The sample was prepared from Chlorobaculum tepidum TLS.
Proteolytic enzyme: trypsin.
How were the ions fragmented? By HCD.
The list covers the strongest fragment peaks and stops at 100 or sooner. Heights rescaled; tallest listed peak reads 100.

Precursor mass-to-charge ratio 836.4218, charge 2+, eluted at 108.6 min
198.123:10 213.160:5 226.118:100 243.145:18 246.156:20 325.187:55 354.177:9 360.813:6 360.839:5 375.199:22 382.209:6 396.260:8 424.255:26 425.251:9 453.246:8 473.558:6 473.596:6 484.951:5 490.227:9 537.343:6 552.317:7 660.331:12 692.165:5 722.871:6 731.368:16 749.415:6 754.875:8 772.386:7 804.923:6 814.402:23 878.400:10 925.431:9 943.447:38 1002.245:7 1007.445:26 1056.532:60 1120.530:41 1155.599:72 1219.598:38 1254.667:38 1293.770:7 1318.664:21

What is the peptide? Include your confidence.
GAPQVVIEM[+15.9949]AGLDEAR
Estimated confidence: 0.99

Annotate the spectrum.
ion	m/z
a3	198.123
internal VI	213.160
b3	226.118
y2	246.156
internal PQV	325.187
b4	354.177
y3	375.199
internal PQVV	424.255
a5	425.251
b5	453.246
y4	490.227
internal PQVVI	537.343
b6	552.317
y6	660.331
y7	731.368
y14^2	772.386
y8-64	814.402
y8	878.400
y9-64	943.447
y9	1007.445
y10-64	1056.532
y10	1120.530
y11-64	1155.599
y11	1219.598
y12-64	1254.667
y12	1318.664

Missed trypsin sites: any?
None.